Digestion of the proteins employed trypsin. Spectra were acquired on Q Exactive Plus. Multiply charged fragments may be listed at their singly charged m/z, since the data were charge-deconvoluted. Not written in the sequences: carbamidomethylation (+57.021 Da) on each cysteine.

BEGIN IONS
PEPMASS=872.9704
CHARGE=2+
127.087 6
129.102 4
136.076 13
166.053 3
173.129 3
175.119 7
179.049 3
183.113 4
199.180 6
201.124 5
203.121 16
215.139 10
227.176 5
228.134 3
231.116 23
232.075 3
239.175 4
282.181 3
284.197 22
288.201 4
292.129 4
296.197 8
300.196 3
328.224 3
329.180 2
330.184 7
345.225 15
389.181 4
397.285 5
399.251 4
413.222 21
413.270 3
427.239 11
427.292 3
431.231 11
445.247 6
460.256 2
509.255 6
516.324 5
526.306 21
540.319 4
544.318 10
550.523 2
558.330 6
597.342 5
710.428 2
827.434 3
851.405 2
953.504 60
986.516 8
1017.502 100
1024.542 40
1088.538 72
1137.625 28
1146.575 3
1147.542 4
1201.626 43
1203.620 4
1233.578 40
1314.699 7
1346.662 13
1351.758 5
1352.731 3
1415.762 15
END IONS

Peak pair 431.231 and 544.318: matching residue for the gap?
The distance between the peaks is 113.087, which fits the residue mass of leucine or isoleucine (L/I), 113.084.

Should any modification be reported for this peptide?
Reportable modification: yes; oxidation on M11.

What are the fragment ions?
173.129 -> VT-CO internal, 175.119 -> y1, 183.113 -> VT-H2O internal, 199.180 -> LI-CO internal, 201.124 -> VT internal, 203.121 -> a2, 215.139 -> TL internal, 227.176 -> LI internal, 231.116 -> b2, 282.181 -> IAP internal, 288.201 -> y2, 328.224 -> TLI internal, 330.184 -> b3, 345.225 -> y3, 413.222 -> b4-H2O, 427.292 -> VTLI internal, 431.231 -> b4, 460.256 -> y4, 509.255 -> y9^2, 516.324 -> a5, 526.306 -> b5-H2O, 544.318 -> b5, 710.428 -> b7-H2O, 953.504 -> y9-CH4SO, 1017.502 -> y9, 1024.542 -> y10-CH4SO, 1088.538 -> y10, 1137.625 -> y11-CH4SO, 1201.626 -> y11, 1314.699 -> y12, 1351.758 -> y13-CH4SO, 1415.762 -> y13

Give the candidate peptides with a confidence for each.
{"MVVTLIAPIAM[+15.9949]EDGLR": "firm, 99%"}

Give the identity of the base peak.
Ion y9 is the peak at m/z 1017.502: the last 9 residues (PIAMEDGLR), charge 1+.

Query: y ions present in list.
y1, y2, y3, y4, y9, y10, y11, y12 and y13.

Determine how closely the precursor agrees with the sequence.
The calculated m/z comes out at 872.9704, for an error of 0.0 ppm.

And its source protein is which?
Elongation factor Tu (tufA, P09591), residues 362 to 377.